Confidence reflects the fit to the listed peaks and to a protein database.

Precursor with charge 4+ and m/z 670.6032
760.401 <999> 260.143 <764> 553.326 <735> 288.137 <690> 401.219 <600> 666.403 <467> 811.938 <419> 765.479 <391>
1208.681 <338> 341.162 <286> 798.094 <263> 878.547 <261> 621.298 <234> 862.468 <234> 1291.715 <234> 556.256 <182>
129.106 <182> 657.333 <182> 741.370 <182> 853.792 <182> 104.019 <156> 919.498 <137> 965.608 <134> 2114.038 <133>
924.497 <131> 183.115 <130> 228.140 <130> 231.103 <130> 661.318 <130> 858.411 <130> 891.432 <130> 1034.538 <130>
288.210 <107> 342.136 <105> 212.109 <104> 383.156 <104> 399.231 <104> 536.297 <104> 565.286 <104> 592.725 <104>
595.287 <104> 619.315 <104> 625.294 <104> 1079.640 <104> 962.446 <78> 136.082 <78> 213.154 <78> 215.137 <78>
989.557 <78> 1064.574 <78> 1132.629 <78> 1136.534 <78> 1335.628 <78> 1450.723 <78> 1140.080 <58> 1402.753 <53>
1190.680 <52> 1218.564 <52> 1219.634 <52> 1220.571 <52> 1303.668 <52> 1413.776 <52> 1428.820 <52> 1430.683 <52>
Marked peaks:
260.143	a(2)
288.137	b(2)
399.231	y(3)-NH3
401.219	b(3)
536.297	y(4)-NH3
553.326	y(4)
595.287	b(5)-NH3
666.403	y(5)
741.370	b(6)
760.401	y(20)^3
765.479	y(6)
798.094	y(21)^3
811.938	y(14)^2
862.468	y(15)^2
878.547	y(7)
965.608	y(8)
1034.538	y(18)^2
1079.640	y(9)
1140.080	y(20)^2
1190.680	y(10)-H2O
1208.681	y(10)
1291.715	y(11)-CH4SO
Peptide: C(pam)LIPNESKTPGLM(ox)ENSLVIHQLR (prob. 98%)
Precursor mass error: -1.8 ppm
Cleavages seen: 13 of 22
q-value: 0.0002

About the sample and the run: Organism: Dicentrarchus labrax. Sample details: run type: pooled QC. Enzymatic digestion was performed using trypsin. The instrument in this experiment was TripleTOF 5600.